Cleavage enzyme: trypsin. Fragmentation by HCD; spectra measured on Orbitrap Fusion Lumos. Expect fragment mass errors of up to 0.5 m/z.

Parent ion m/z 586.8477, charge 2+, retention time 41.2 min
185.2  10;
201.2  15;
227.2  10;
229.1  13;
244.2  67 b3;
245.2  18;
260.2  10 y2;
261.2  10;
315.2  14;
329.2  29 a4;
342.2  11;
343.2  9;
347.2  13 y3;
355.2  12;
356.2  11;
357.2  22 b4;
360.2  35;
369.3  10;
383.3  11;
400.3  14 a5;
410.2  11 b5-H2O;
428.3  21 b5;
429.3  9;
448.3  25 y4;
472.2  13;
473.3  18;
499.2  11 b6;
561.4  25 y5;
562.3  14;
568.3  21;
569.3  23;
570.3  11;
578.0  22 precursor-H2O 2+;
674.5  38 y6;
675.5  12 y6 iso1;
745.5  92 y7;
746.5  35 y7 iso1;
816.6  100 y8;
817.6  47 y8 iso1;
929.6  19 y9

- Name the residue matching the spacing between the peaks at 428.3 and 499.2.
  The difference is 70.9, which corresponds to alanine (A), residue mass 71.0.

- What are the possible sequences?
  AGDLAAILTSLK - 99%

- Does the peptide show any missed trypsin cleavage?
  Zero.

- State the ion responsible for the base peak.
  The signal at m/z 816.6 corresponds to y8, namely the last 8 residues (AAILTSLK), charge 1+.

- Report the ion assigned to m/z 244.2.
  The peak at m/z 244.2 comes from b3, that is, the first 3 residues (AGD), charge 1+.

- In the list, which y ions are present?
  y2, y3, y4, y5, y6, y7, y8 and y9.